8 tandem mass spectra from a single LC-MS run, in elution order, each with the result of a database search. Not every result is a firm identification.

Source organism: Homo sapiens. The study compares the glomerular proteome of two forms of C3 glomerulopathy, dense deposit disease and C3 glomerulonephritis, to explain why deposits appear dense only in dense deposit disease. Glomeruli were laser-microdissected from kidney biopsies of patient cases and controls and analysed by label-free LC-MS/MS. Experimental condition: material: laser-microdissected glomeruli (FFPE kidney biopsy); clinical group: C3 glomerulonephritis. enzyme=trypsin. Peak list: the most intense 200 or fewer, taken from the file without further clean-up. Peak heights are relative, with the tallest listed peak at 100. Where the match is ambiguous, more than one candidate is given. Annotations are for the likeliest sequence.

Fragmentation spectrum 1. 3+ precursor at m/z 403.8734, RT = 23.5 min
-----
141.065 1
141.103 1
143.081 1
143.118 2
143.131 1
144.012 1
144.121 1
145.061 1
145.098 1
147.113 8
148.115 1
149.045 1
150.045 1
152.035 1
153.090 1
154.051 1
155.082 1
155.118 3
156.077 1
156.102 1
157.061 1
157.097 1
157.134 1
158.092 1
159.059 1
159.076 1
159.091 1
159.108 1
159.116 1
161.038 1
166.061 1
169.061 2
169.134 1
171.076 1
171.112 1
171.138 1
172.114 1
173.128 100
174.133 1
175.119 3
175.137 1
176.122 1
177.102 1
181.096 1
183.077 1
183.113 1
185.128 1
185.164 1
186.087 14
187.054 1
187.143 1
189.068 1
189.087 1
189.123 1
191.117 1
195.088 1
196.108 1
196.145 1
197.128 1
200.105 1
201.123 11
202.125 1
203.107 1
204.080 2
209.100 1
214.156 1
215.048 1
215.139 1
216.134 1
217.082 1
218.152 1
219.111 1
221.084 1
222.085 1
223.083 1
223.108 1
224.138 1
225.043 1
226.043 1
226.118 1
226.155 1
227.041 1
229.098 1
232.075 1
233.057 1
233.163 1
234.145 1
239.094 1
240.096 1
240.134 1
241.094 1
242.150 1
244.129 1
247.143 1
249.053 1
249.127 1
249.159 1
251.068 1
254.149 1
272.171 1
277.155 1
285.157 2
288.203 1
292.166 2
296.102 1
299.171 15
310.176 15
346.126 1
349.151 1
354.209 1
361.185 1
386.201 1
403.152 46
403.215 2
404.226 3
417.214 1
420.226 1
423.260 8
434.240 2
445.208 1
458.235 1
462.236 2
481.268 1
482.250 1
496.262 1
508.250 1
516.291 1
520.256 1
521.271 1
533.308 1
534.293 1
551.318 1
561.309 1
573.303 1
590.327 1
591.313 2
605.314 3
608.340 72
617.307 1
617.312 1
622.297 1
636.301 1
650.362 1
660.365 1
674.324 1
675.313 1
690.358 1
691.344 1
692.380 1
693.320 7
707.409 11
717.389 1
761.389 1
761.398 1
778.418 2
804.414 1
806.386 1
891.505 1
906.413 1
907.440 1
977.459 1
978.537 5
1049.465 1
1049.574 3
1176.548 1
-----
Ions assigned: 175.12 (y_1 +R), 361.19 (y_3 +GE), 181.10 (y_3 2+), 508.25 (y_4 +F), 650.36 (y_5 +K(+14.02)), 778.42 (y_6 +Q), 891.51 (y_7 +L), 978.54 (y_8 +S), 1049.57 (y_9 +A), 232.08 (b_2 +C(+57.02)A), 158.09 (y_1-NH3), 761.40 (y_6-NH3), 204.08 (a_2), 176.12 (y_1 13C)
What it could be:
1. C(+57.02)ASLQK(+14.02)FGER (0.20)
2. C(+57.02)ASIQK(+14.02)FGER (0.20)
I/L variants: identical fragment masses.

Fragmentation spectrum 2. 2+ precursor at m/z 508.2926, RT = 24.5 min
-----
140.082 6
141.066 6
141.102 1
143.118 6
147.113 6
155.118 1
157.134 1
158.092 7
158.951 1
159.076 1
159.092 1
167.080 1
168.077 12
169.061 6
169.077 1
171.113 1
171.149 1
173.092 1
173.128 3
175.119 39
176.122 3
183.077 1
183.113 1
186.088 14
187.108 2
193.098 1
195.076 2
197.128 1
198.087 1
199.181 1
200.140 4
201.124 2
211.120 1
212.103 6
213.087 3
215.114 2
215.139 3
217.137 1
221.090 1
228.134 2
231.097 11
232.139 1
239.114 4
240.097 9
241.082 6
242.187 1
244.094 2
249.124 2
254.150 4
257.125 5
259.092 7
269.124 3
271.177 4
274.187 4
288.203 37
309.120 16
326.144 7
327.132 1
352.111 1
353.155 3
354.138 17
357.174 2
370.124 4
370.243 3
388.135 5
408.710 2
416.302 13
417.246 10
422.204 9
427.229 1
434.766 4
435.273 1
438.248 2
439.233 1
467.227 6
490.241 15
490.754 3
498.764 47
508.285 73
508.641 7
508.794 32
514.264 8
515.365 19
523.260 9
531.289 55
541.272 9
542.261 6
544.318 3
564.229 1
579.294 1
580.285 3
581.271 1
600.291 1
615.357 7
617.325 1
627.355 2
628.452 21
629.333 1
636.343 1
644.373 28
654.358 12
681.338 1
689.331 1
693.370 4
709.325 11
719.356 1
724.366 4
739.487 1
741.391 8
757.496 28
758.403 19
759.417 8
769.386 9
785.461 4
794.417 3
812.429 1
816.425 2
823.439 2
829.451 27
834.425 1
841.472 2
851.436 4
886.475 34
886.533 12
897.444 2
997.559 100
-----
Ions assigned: 175.12 (y_1 +R), 274.19 (y_2 +V), 416.30 (y_3 +K(+14.02)), 515.37 (y_4 +V), 628.45 (y_5 +L), 757.50 (y_6 +E), 886.53 (y_7 +E), 259.09 (b_2 +EE), 388.14 (b_3 +E), 600.29 (b_5 +LV), 841.47 (b_7 +K(+14.02)V), 158.09 (y_1-NH3), 739.49 (y_6-H2O), 370.24 (y_6-H2O 2+), 434.77 (y_7-H2O 2+), 241.08 (b_2-H2O), 370.12 (b_3-H2O), 231.10 (a_2), 176.12 (y_1 13C)
What it could be:
1. EEELVK(+14.02)VR (0.55)

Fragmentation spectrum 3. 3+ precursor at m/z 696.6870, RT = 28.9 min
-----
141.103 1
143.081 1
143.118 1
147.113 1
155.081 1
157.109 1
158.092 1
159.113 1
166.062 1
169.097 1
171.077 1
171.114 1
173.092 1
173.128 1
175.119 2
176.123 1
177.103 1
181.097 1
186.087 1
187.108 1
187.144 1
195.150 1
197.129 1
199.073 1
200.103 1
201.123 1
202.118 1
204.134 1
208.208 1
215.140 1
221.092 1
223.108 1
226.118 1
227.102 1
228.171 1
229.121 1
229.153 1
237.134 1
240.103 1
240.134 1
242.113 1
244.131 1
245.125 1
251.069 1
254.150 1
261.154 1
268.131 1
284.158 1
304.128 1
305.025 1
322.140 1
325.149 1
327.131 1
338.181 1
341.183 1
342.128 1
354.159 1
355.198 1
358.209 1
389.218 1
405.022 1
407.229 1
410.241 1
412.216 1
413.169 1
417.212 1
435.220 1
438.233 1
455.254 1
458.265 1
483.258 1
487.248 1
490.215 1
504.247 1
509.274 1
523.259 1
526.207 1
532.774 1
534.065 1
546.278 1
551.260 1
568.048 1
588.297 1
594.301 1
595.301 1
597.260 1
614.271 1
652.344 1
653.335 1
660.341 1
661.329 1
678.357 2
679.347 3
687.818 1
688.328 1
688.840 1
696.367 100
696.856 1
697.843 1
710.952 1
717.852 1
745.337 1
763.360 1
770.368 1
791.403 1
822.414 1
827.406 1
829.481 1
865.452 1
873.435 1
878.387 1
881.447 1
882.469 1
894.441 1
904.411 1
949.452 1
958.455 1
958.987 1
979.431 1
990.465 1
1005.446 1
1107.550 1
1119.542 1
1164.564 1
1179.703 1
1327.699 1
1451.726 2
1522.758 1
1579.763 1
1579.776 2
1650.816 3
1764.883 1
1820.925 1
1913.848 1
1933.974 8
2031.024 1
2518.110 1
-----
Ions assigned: 147.11 (y_1 +K), 204.13 (y_2 +G), 261.15 (y_3 +G), 487.25 (y_5 +PE), 244.13 (y_5 2+), 770.37 (y_8 +P(+15.99)P(+15.99)G), 1451.73 (y_16), 1522.76 (y_17 +A), 1579.78 (y_18 +G), 1650.82 (y_19 +A), 882.47 (y_20 2+ +L), 1820.93 (y_21 +G), 1933.97 (y_22 +P(+15.99)), 2031.02 (y_23 +P), 155.08 (b_2 +GP), 268.13 (b_3 +P(+15.99)), 325.15 (b_4 +G), 438.23 (b_5 +L), 509.27 (b_6 +A), 187.11 (y_2-NH3), 661.33 (y_15-NH3 2+), 717.85 (y_16-NH3 2+), 873.44 (y_20-H2O 2+), 958.99 (y_22-NH3 2+), 240.13 (a_3), 410.24 (a_5), 143.08 (int P(+15.99)G-CO), 143.12 (int GL-CO), 171.08 (int P(+15.99)G), 171.11 (int GL), 186.09 (int GGA), 200.10 (int AGA), 227.10 (int P(+15.99)P(+15.99)), 242.11 (int GAP(+15.99)), 284.16 (int P(+15.99)GL), 355.20 (int P(+15.99)GLA), 412.22 (int P(+15.99)GLAG), 483.26 (int P(+15.99)GLAGA)
What it could be:
1. GPP(+15.99)GLAGAP(+15.99)GLRGGAGP(+15.99)P(+15.99)GPEGGK (0.65)

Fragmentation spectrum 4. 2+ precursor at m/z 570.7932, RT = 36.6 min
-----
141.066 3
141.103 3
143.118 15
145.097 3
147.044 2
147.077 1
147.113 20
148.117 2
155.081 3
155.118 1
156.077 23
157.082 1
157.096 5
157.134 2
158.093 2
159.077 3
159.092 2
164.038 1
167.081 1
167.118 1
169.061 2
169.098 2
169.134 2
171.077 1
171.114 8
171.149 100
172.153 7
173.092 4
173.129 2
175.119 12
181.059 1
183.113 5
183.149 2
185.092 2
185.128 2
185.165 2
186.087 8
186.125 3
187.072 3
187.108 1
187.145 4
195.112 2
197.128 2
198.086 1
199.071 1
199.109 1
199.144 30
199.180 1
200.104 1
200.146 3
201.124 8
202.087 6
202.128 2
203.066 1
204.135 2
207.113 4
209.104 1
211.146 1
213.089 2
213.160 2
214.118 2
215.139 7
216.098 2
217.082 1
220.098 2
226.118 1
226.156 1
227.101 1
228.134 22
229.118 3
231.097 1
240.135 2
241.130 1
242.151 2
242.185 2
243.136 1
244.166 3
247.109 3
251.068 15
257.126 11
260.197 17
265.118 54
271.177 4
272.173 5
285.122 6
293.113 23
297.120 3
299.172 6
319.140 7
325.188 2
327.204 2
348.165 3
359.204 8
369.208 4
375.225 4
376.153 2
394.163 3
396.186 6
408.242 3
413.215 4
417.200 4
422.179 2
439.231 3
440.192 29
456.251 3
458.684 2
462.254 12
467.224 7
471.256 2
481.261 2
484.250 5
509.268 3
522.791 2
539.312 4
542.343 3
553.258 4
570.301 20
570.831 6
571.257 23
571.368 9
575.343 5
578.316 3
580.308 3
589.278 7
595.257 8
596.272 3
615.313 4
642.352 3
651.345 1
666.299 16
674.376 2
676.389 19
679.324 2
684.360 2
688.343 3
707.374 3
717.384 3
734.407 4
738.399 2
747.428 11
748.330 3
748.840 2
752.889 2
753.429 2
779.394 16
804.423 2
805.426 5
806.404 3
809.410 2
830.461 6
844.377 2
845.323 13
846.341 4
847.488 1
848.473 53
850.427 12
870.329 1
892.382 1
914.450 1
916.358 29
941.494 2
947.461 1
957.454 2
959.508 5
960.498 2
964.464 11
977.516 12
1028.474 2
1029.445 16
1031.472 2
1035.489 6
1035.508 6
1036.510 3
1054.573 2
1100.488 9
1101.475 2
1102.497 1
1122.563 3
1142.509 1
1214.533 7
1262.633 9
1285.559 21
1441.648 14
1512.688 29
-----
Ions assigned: 147.11 (y_1 +K), 260.20 (y_2 +I), 375.23 (y_3 +D), 462.25 (y_4 +S), 575.34 (y_5 +L), 676.39 (y_6 +T), 747.43 (y_7 +A), 848.47 (y_8 +T), 977.52 (y_9 +E), 293.11 (b_2 +YE), 394.16 (b_3 +T), 679.32 (b_6 +ATL), 242.19 (y_2-H2O), 830.46 (y_8-H2O), 959.51 (y_9-H2O), 960.50 (y_9-NH3), 376.15 (b_3-H2O), 265.12 (a_2), 417.20 (int TLSD), 148.12 (y_1 13C)
What it could be:
1. YETATLSDIK (0.99)
Error: +0.7 ppm
Matched intensity: 22%
Source protein: Alpha-actinin-4 (ACTN4, O43707)
Residues: 441-450

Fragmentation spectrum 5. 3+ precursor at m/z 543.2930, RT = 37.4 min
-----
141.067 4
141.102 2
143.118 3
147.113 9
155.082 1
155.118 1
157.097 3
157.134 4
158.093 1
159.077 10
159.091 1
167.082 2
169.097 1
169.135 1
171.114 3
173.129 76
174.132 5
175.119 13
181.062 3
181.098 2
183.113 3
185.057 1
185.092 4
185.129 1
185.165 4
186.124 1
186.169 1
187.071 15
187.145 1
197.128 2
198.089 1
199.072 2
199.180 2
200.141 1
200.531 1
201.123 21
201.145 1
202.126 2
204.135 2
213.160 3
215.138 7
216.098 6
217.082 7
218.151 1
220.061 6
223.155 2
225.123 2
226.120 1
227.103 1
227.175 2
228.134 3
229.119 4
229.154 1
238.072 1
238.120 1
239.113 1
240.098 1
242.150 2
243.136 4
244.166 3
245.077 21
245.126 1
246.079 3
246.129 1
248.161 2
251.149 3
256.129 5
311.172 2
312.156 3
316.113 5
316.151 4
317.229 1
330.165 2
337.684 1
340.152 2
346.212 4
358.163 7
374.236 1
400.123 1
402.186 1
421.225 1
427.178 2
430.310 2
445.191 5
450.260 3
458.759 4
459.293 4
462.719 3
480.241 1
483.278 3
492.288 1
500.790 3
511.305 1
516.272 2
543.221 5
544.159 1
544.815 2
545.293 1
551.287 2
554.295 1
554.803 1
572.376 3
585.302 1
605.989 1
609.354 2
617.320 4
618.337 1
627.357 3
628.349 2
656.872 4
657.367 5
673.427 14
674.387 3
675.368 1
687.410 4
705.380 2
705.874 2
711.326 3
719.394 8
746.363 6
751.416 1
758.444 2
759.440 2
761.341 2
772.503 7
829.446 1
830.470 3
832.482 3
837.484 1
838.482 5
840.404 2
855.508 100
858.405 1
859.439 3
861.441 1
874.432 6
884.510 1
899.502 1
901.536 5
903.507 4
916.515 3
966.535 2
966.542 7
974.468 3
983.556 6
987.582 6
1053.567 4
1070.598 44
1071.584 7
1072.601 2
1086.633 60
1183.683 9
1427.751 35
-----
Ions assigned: 175.12 (y_1 +R), 317.23 (y_2 +K(+14.02)), 430.31 (y_3 +L), 687.41 (y_5 +QE), 758.44 (y_6 +A), 855.51 (y_7 +P), 983.56 (y_8 +Q), 492.29 (y_8 2+), 1070.60 (y_9 +S), 1183.68 (y_10 +I), 656.87 (y_11 2+ +E), 1427.75 (y_12 +D), 201.12 (b_2 +SL), 316.15 (b_3 +D), 445.19 (b_4 +E), 158.09 (y_1-NH3), 837.48 (y_7-H2O), 838.48 (y_7-NH3), 966.54 (y_8-NH3), 483.28 (y_8-H2O 2+), 1053.57 (y_9-NH3), 705.38 (y_12-H2O 2+), 705.87 (y_12-NH3 2+), 183.11 (b_2-H2O), 427.18 (b_4-H2O), 173.13 (a_2), 141.10 (int PA-CO), 169.10 (int PA), 198.09 (int SQ-H2O), 215.14 (int EI-CO), 216.10 (int SQ), 217.08 (int DE-CO), 225.12 (int EI-H2O), 226.12 (int QP), 229.12 (int LD), 243.14 (int EI), 245.08 (int DE), 312.16 (int EIS-H2O), 330.17 (int EIS), 340.15 (int LDE-H2O), 358.16 (int LDE), 174.13 (a_2 13C), 202.13 (b_2 13C), 246.08 (int DE 13C)
What it could be:
1. SLDEISQPAQELK(+14.02)R (0.85)
Error: -0.3 ppm
Matched intensity: 54%
Source protein: Collagen alpha-3(VI) chain (COL6A3, P12111)
Residues: 561-574

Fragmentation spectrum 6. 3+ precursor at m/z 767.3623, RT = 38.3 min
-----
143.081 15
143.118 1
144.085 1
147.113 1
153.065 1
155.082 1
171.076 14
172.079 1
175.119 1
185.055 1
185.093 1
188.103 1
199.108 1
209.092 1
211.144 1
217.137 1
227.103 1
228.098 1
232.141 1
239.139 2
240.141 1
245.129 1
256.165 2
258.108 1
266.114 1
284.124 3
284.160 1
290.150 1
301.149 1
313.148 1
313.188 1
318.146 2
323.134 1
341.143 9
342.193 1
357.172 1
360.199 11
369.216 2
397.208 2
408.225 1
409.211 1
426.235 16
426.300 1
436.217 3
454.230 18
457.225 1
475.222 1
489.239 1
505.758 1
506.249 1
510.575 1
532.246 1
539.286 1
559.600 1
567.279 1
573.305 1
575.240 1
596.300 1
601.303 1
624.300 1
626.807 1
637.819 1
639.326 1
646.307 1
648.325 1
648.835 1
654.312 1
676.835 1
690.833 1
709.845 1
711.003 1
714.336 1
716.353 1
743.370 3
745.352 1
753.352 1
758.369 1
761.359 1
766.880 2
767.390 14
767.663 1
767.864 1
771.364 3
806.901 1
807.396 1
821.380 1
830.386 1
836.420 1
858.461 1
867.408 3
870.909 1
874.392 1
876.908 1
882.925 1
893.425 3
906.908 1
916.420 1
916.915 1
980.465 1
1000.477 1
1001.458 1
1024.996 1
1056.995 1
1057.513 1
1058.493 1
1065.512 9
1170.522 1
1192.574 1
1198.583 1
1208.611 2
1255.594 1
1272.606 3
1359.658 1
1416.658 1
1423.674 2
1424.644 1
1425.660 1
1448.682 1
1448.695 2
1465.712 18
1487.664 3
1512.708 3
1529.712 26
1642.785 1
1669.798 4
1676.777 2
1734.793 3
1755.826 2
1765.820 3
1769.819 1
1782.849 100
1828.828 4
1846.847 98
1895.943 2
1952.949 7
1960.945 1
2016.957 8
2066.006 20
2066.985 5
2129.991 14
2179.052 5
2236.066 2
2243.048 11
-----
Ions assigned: 175.12 (y_1 +R), 232.14 (y_2 +G), 360.20 (y_3 +Q), 475.22 (y_4 +D), 532.25 (y_5 +G), 858.46 (y_8 +GIR), 1272.61 (y_12), 1416.66 (y_14 +GS), 1529.71 (y_15 +P(+15.99)), 1676.78 (y_16 +F), 867.41 (y_17 2+ +G), 1846.85 (y_18 +P(+15.99)), 980.47 (y_19 2+ +L), 2016.96 (y_20 +G), 2129.99 (y_21 +P(+15.99)), 1065.51 (y_21 2+), 2243.05 (y_22 +P(+15.99)), 171.08 (b_2 +GP(+15.99)), 284.12 (b_3 +P(+15.99)), 341.14 (b_4 +G), 454.23 (b_5 +L), 567.28 (b_6 +P(+15.99)), 624.30 (b_7 +G), 771.36 (b_8 +F), 1208.61 (y_12-CH4SO), 1255.59 (y_12-NH3), 1465.71 (y_15-CH4SO), 830.39 (y_16-NH3 2+), 1669.80 (y_17-CH4SO), 1782.85 (y_18-CH4SO), 1828.83 (y_18-H2O), 1895.94 (y_19-CH4SO), 1952.95 (y_20-CH4SO), 2066.01 (y_21-CH4SO), 1057.00 (y_21-NH3 2+), 2179.05 (y_22-CH4SO), 153.07 (b_2-H2O), 266.11 (b_3-H2O), 323.13 (b_4-H2O), 436.22 (b_5-H2O), 753.35 (b_8-H2O), 143.08 (a_2), 313.15 (a_4), 426.24 (a_5), 539.29 (a_6), 596.30 (a_7), 743.37 (a_8), 761.36 (prec-H2O 3+), 155.08 (int GP), 199.11 (int P(+15.99)P(+15.99)-CO), 227.10 (int P(+15.99)P(+15.99)), 258.11 (int P(+15.99)GS), 284.16 (int P(+15.99)GL), 318.15 (int P(+15.99)GF), 397.21 (int P(+15.99)P(+15.99)GL), 144.09 (a_2 13C), 172.08 (b_2 13C)
What it could be:
1. GP(+15.99)P(+15.99)GLP(+15.99)GFP(+15.99)GSP(+15.99)GPM(+15.99)GIRGDQGR (0.50)
2. GP(+15.99)P(+15.99)GLP(+15.99)GFP(+15.99)GSP(+15.99)GP(+15.99)MGIRGDQGR (0.20)
Positional isomers that this scan does not fully resolve.

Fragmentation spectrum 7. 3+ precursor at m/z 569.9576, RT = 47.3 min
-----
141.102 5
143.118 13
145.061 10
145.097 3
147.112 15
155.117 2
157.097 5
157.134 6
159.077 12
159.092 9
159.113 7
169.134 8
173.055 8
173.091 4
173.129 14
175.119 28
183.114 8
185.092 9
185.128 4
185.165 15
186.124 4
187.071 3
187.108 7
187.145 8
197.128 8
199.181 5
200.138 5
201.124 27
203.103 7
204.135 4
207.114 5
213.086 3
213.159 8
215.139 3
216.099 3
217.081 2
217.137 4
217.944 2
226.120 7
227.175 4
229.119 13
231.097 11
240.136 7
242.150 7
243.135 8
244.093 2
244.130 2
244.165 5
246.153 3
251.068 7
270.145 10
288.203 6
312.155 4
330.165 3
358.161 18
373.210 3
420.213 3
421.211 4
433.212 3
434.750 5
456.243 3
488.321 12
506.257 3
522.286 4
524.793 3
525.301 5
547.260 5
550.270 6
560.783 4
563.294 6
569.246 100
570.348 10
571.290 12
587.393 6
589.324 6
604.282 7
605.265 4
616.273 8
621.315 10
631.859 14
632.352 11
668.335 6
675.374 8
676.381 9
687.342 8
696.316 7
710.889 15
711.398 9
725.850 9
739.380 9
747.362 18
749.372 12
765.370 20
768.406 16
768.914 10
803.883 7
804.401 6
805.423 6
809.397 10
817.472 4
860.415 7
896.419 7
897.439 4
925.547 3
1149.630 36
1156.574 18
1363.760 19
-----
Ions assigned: 175.12 (y_1 +R), 563.29 (y_5), 676.38 (y_6 +L), 805.42 (y_7 +E), 524.79 (y_9 2+ +TK(+14.02)), 1149.63 (y_10 +T), 631.86 (y_11 2+ +I), 1363.76 (y_12 +T), 710.89 (y_13 2+ +G), 768.41 (y_14 2+ +D), 173.06 (b_2 +DG), 145.06 (a_2), 373.21 (int TK(+14.02)E), 768.91 (y_14 2+ 13C)
What it could be:
1. DGDGTITTK(+14.02)ELGTVMR (0.85)
Error: +0.0 ppm
Matched intensity: 19%
Source protein: Calmodulin-1 (CALM1, P0DP23)
Residues: 23-38

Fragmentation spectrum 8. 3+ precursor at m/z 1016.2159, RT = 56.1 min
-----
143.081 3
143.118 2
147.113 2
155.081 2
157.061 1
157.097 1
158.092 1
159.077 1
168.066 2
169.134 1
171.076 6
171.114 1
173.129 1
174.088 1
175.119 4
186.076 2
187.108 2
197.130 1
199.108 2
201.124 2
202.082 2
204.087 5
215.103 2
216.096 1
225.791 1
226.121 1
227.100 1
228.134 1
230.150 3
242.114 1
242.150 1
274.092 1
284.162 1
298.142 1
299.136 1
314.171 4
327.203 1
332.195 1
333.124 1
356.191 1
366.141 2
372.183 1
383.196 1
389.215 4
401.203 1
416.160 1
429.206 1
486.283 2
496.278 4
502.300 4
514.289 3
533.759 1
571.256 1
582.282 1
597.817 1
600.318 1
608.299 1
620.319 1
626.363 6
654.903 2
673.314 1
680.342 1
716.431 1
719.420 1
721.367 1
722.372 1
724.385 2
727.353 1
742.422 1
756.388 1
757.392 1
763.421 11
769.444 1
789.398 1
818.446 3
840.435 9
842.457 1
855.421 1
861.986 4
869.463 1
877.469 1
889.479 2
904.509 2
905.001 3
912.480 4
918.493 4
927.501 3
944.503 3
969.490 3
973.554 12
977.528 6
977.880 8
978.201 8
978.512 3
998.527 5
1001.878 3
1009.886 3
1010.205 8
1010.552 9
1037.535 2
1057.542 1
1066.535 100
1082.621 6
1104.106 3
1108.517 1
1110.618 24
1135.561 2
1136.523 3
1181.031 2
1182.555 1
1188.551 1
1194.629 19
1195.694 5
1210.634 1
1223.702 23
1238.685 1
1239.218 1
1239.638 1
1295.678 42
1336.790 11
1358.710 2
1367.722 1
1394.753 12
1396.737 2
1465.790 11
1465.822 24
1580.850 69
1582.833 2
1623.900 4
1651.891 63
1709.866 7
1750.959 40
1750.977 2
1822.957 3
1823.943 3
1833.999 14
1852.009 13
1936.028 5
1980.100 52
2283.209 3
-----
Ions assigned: 571.26 (y_5), 727.35 (y_6 +R), 840.44 (y_7 +L), 969.49 (y_8 +E), 1066.54 (y_9 +P), 1194.63 (y_10 +K), 597.82 (y_10 2+), 1295.68 (y_11 +T), 1394.75 (y_12 +V), 1465.79 (y_13 +A), 1709.87 (y_15 +ED), 855.42 (y_15 2+), 1822.96 (y_16 +L), 1936.03 (y_17 +L), 2283.21 (y_20 +PLH), 1210.63 (y_21 2+ +H), 215.10 (b_2 +DV), 314.17 (b_3 +V), 626.36 (b_6 +VGR), 763.42 (b_7 +H), 973.55 (b_9 +PL), 1110.62 (b_10 +H), 1223.70 (b_11 +L), 1336.79 (b_12 +L), 1465.82 (b_13 +E), 1580.85 (b_14 +D), 1651.89 (b_15 +A), 1750.96 (b_16 +V), 1852.01 (b_17 +T), 1980.10 (b_18 +K), 199.11 (y_2-H2O), 724.39 (y_13-H2O 2+), 842.46 (b_8-H2O), 1834.00 (b_17-H2O), 187.11 (a_2), 1082.62 (a_10), 1623.90 (a_15), 1009.89 (prec-H2O 3+), 1010.21 (prec-NH3 3+), 143.12 (int AV-CO), 157.10 (int VG), 171.11 (int AV), 173.13 (int VT-CO), 201.12 (int VT), 227.10 (int PE), 230.15 (int TK), 327.20 (int TKP)
What it could be:
1. DVVVGRHPLHLLEDAVTKPELRPC(+57.02)PTP with an M+1 precursor (0.99)
Matched intensity: 76%
Source protein: Agrin (AGRN, O00468)
Residues: 2042-2068